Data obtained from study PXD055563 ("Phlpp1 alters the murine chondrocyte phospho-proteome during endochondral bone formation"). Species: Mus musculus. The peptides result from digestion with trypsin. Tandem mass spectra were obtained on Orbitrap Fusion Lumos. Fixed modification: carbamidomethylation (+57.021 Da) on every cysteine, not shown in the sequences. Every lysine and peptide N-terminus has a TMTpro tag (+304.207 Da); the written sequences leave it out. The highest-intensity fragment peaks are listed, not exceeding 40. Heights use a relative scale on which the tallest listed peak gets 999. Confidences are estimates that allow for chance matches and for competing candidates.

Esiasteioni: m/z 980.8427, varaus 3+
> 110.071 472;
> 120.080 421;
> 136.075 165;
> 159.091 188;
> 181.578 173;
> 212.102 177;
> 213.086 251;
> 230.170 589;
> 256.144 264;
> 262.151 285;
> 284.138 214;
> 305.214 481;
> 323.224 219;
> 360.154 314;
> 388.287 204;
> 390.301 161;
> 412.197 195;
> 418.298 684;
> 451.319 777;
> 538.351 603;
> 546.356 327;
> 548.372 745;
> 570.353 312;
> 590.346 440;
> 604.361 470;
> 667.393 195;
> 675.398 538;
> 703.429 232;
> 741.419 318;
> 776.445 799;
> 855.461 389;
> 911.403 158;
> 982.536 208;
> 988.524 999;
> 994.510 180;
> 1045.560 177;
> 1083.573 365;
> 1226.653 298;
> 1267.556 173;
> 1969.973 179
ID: LQETPDPWQSLDPFDSLESK
ID confidence: secure, 99%
Formula: C120[13C]14H204N26[15N]4O43 | Monoisotopic mass: 2939.5050 Da | Intensity explained: 55% | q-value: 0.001 | Protein match: Condensin-2 complex subunit H2 (Ncaph2, Q8BSP2) | Protein positions: 302-321 | Species: Mus musculus | Neutral mass: 2939.506 Da | Residues whose order the peaks leave open: P5-D6, P7-D12, P13-F14, D15-L17
What each peak is: y(1)+ 451.319, y(2)+ 538.351, y(3)+ 667.393, y(6)+ 982.536, y(8)+ 1226.653, b(1)+ 418.298, b(2)+ 546.356, b(3)+ 675.398, b(4)+ 776.445, b(6)+ 988.524, a(1)+ 390.301, int PD 213.086, int PW-CO 256.144, int PW 284.138, int DPF 360.154, int PWQ 412.197, imm. F 120.080, imm. W 159.091, intact tag 305.214